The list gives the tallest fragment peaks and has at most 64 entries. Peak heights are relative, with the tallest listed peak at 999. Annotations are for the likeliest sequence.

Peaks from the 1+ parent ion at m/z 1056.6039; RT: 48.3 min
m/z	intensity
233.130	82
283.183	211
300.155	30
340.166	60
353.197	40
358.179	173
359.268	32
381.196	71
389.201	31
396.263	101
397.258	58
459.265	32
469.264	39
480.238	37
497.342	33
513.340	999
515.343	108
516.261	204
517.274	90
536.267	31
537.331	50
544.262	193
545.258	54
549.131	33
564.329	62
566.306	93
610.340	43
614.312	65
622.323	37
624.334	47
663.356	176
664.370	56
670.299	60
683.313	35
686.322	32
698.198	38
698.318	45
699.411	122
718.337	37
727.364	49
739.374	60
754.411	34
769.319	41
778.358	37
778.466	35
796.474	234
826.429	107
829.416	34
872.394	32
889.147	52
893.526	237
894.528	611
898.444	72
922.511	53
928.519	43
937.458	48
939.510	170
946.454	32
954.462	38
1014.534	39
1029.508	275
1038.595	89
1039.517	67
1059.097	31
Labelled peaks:
  513.340 y5
  893.526 y8
  796.474 y7
  516.261 a4
  544.262 b4
  663.356 PPWPGK internal
  358.179 b3
  939.510 b8
  699.411 y6
  826.429 b7
  396.263 PGKI internal
  566.306 PWPGK internal
  1038.595 parent-H2O
  233.130 a2
  381.196 PPW internal
  664.370 PPWPGK internal 13C
  545.258 b4 13C
  698.318 b6
  469.264 WPGK internal
  359.268 y3
Leading candidate: YPPWPGKIV
Confidence: 99%
Mods: none
Calculated mass: 1055.5804 Da
Error: +15.4 ppm
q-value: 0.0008
Measured neutral mass: 1055.597 Da
Residues whose order the peaks leave open: P5-G6

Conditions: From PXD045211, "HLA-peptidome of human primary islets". This sample is of Homo sapiens origin. Sample details: material: pancreatic islets; clinical group: non-diabetic donor; treatment: none (untreated); extract: HLA class I-bound peptides (W6/32 immunoprecipitation). Keep in mind that nobody digested this sample with a protease before measuring it. MS/MS acquired on timsTOF SCP.